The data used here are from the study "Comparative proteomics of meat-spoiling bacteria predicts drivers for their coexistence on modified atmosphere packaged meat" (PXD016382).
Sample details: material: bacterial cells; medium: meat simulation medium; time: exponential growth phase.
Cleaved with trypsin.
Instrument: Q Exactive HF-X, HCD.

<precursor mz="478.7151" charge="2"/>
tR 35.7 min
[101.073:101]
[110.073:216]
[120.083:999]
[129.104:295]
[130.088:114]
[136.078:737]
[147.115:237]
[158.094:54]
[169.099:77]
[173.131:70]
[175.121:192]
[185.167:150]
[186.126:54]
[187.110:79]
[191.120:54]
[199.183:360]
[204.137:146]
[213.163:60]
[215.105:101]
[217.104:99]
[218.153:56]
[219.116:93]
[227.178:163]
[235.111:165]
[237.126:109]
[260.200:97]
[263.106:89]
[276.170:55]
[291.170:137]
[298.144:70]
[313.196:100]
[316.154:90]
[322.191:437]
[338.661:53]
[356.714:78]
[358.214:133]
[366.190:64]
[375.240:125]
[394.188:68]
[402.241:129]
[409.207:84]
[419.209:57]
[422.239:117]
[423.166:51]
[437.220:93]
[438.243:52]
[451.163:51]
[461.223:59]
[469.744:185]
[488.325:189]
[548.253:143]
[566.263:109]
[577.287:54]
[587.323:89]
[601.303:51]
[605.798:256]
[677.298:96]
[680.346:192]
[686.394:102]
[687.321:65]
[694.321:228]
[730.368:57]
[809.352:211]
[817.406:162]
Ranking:
- FDQEDFR (confidence 99%)
Modifications: none; Mass error: +12.6 ppm; Explained intensity: 33%; Backbone bonds with an ion: 6 of 6; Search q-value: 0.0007; Neutral mass: 955.416 Da; Stretches of unproven order: none
Fragment matches: 120.083 = immonium F | 322.191 = y2 | 694.321 = y5 | 809.352 = y6 | 175.121 = y1 | 235.111 = a2 | 548.253 = y4-H2O | 566.263 = y4 | 101.073 = immonium Q | 677.298 = y5-NH3 | 437.220 = y3 | 263.106 = b2 | 419.209 = y3-H2O | 158.094 = y1-NH3 | 338.661 = y5-H2O++
Further peaks fit a co-eluting peptide: IIVDTYGGAAHHGGGAFSGK (4+, m/z 479.50): 147.115 = y1 | 204.137 = y2 | 227.178 = b2 | 291.170 = y3 | 438.243 = y4 | 680.346 = y8 | 817.406 = y9